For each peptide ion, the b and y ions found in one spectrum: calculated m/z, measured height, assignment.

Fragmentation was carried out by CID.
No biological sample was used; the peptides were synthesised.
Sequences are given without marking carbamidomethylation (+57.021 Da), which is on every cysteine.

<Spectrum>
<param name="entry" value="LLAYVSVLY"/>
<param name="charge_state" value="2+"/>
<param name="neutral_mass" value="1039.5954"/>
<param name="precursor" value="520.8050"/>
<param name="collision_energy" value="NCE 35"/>
<x>182.081 227.175 295.165 394.234 461.276 481.266 560.344 580.334 647.376 746.445 814.435 859.529</x>
<abundance>77 12 54 4 19 100 85 12 8 19 12 96</abundance>
<assignment>"y(1)" "b(2)" "y(2)" "y(3)" "b(4)" "y(4)" "b(5)" "y(5)" "b(6)" "b(7)" "y(7)" "b(8)"</assignment>
</Spectrum>

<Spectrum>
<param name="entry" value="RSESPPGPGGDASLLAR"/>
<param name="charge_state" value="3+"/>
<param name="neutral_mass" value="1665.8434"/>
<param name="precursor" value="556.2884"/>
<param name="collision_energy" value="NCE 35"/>
<x>175.119 187.095 230.611 236.666 244.140 246.156 279.138 280.182 315.700 327.664 356.175 359.240 373.183 401.725 404.701 430.235 433.212 460.215 461.723 472.324 478.762 507.272 519.236 598.271 604.325 630.393 647.841 654.321 654.813 711.342 712.362 745.420 746.873 755.878 802.442 808.395 859.463 865.416 922.438 956.516 1013.537 1110.590</x>
<abundance>4 1 1 2 6 13 4 1 2 9 10 26 5 6 19 2 20 31 24 22 100 8 46 20 35 32 4 2 38 88 29 16 13 1 13 1 11 3 1 11 7 3</abundance>
<assignment>"y(1)" "b(3)++" "b(4)++" "y(4)++" "b(2)" "y(2)" "b(5)++" "y(5)++" "y(6)++" "b(6)++" "b(7)++" "y(3)" "b(3)" "y(8)++" "b(8)++" "y(9)++" "b(9)++" "b(4)" "b(10)++" "y(4)" "y(10)++" "y(11)++" "b(11)++" "b(13)++" "y(13)++" "y(6)" "y(14)++" "b(6)" "b(14)++" "b(7)" "y(15)++" "y(7)" "b(16)++" "y(16)++" "y(8)" "b(8)" "y(9)" "b(9)" "b(10)" "y(10)" "y(11)" "y(12)"</assignment>
</Spectrum>

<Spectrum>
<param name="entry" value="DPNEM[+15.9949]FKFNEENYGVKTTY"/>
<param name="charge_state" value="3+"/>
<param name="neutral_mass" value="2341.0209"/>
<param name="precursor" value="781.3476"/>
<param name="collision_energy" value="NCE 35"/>
<x>283.129 327.130 334.684 384.177 416.216 439.689 456.173 473.237 512.271 513.224 537.759 570.245 602.280 603.208 611.340 634.766 659.302 668.361 699.288 732.836 750.276 756.309 796.883 831.425 837.841 866.351 870.417 878.371 915.886 943.935 945.468 979.933 1008.456 1025.440 1030.457 1065.478 1074.510 1080.981 1114.004 1139.483 1203.553 1268.525 1317.596 1397.568</x>
<abundance>5 2 1 4 2 2 9 3 45 13 2 4 1 12 15 9 5 81 32 7 26 31 15 34 50 12 17 9 58 32 38 12 29 7 34 18 12 100 1 5 4 5 2 4</abundance>
<assignment>"y(2)" "b(3)" "y(6)++" "y(3)" "y(7)++" "b(7)++" "b(4)" "y(8)++" "y(4)" "b(8)++" "y(9)++" "b(9)++" "y(10)++" "b(5)" "y(5)" "b(10)++" "y(11)++" "y(6)" "b(11)++" "y(12)++" "b(6)" "b(12)++" "y(13)++" "y(7)" "b(13)++" "b(14)++" "y(14)++" "b(7)" "b(15)++" "y(15)++" "y(8)" "b(16)++" "y(16)++" "b(8)" "b(17)++" "y(17)++" "y(9)" "b(18)++" "y(18)++" "b(9)" "y(10)" "b(10)" "y(11)" "b(11)"</assignment>
</Spectrum>

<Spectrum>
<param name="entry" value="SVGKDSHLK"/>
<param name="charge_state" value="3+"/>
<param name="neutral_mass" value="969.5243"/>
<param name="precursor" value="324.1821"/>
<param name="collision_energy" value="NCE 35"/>
<x>147.113 186.616 187.108 242.648 260.197 356.175 392.719 442.253 487.251 599.315</x>
<abundance>1 2 9 29 2 2 100 4 8 3</abundance>
<assignment>"y(1)" "b(4)++" "b(2)" "y(4)++" "y(2)" "b(7)++" "y(7)++" "y(8)++" "b(5)" "y(5)"</assignment>
</Spectrum>

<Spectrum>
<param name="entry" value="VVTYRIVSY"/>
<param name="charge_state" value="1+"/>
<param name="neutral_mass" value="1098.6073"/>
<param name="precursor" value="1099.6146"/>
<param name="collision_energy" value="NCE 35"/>
<x>463.255 619.356 637.367 732.440 800.430 831.509 901.478 918.541 1000.546</x>
<abundance>6 100 21 30 23 55 21 68 2</abundance>
<assignment>"b(4)" "b(5)" "y(5)" "b(6)" "y(6)" "b(7)" "y(7)" "b(8)" "y(8)"</assignment>
</Spectrum>

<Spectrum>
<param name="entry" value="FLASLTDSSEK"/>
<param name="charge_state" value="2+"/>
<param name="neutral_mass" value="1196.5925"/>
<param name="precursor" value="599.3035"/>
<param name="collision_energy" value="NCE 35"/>
<x>261.160 332.197 333.651 363.187 419.229 450.219 469.227 525.769 532.313 565.246 633.361 666.294 748.388 779.378 835.420 866.410 937.447 1050.531 1051.494</x>
<abundance>33 11 1 2 5 6 3 2 11 11 3 44 3 18 1 34 100 2 2</abundance>
<assignment>"b(2)" "b(3)" "y(6)++" "y(3)" "b(4)" "y(4)" "y(9)++" "y(10)++" "b(5)" "y(5)" "b(6)" "y(6)" "b(7)" "y(7)" "b(8)" "y(8)" "y(9)" "y(10)" "b(10)"</assignment>
</Spectrum>

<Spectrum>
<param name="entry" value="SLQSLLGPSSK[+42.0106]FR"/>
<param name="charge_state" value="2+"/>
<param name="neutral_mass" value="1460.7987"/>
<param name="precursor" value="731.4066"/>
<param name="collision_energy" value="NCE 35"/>
<x>322.187 329.182 416.214 492.293 529.298 579.325 631.349 642.382 666.357 687.891 699.404 763.410 820.431 883.488 933.515 970.520 1046.599 1133.631 1140.626 1287.694</x>
<abundance>5 3 1 6 10 16 9 31 1 3 18 41 100 8 47 3 4 8 6 3</abundance>
<assignment>"y(2)" "b(3)" "b(4)" "y(3)" "b(5)" "y(4)" "y(11)++" "b(6)" "y(5)" "y(12)++" "b(7)" "y(6)" "y(7)" "b(9)" "y(8)" "b(10)" "y(9)" "y(10)" "b(11)" "b(12)"</assignment>
</Spectrum>

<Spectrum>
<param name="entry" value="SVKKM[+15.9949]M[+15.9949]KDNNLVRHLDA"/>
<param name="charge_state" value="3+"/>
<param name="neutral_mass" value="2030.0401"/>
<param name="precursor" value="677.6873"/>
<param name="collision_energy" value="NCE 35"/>
<x>455.225 490.749 526.286 583.799 590.333 604.792 611.326 647.847 661.334 710.394 710.868 788.919 794.882 823.478 857.448 858.930 913.990 922.977 937.521 980.490 1051.564</x>
<abundance>4 12 23 8 4 4 19 100 27 27 12 4 15 12 15 27 8 15 4 4 8</abundance>
<assignment>"y(4)" "b(8)++" "y(9)++" "y(10)++" "b(5)" "b(10)++" "y(5)" "y(11)++" "b(11)++" "y(6)" "b(12)++" "b(13)++" "y(13)++" "y(7)" "b(14)++" "y(14)++" "b(15)++" "y(15)++" "y(8)" "b(8)" "y(9)"</assignment>
</Spectrum>